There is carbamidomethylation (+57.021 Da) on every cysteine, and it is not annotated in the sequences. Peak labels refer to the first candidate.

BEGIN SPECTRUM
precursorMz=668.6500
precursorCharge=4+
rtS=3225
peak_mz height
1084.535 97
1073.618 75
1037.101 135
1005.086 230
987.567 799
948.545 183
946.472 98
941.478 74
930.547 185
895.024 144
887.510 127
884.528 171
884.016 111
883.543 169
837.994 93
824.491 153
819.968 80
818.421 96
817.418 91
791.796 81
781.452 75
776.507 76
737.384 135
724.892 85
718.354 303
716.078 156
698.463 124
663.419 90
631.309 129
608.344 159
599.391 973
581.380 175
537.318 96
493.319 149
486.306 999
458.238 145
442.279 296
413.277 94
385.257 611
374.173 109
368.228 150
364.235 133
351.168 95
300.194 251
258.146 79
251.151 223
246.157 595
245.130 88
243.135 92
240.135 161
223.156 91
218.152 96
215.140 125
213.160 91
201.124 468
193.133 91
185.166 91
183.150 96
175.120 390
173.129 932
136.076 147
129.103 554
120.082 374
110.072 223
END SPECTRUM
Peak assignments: 110.07 -> imm(H), 173.13 -> a2+, 175.12 -> y1+, 185.17 -> int. LV-CO, 193.13 -> y3++, 201.12 -> b2+, 213.16 -> int. LV, 215.14 -> int. LT, 223.16 -> int. LH-CO, 240.14 -> int. EK-H2O, 243.14 -> int. LE, 251.15 -> int. LH, 258.15 -> int. EK, 300.19 -> b3+, 364.24 -> int. LLH, 368.23 -> y3-NH3+, 385.26 -> y3+, 413.28 -> b4+, 458.24 -> int. RSVD, 486.31 -> y4+, 581.38 -> y5-H2O+, 599.39 -> y5+, 663.42 -> b6+, 698.46 -> y6+, 716.08 -> y19+++, 776.51 -> b7+, 819.97 -> y15++, 824.49 -> y22+++, 883.54 -> y8+, 884.02 -> y16++, 895.02 -> b16++, 930.55 -> b17++, 948.55 -> y17++, 987.57 -> b18++, 1005.09 -> y18++, 1037.10 -> b19++, 1073.62 -> y19++
Peptide matches:
- SLVLLHLEKNAIRSVDANVLTPIR | almost certain
Mods: none
Elemental formula: C119H207N35O34
Intensity explained: 67%
Cleavages seen: 15 of 23
Protein: Podocan (PODN, Q7Z5L7)
Protein's organism: Homo sapiens
Precursor neutral mass: 2670.571 Da
Residues whose order the peaks leave open: S1-L2, N10-D16, P22-I23

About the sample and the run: The sample is from Homo sapiens. The protease here was trypsin. Fragmentation mode: HCD.